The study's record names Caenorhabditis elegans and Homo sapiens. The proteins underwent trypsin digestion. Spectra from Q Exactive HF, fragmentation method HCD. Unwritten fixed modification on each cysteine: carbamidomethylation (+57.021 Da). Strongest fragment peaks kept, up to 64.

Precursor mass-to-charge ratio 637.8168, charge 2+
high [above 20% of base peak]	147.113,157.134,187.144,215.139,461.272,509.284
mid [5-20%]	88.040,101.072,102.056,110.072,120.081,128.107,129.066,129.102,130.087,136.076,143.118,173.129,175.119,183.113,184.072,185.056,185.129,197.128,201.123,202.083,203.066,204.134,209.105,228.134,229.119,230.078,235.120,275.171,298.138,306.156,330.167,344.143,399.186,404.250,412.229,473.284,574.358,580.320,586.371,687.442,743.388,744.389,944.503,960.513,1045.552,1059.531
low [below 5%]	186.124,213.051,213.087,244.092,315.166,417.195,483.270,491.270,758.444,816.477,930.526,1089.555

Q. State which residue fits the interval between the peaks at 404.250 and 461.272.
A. It works out to 57.022, which fits glycine (G) (residue mass 57.021).

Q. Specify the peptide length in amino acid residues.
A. Peptide length = 12 residues.

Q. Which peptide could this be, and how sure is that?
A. NDDNELLGGSLK (secure)

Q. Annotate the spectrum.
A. 461.27 y5 | 147.11 y1 | 129.10 y1-H2O | 574.36 y6 | 230.08 b2 | 88.04 D immonium | 102.06 E immonium | 687.44 y7 | 130.09 y1-NH3 | 202.08 a2 | 1045.55 y10 | 404.25 y4 | 213.05 b2-NH3 | 930.53 y9 | 816.48 y8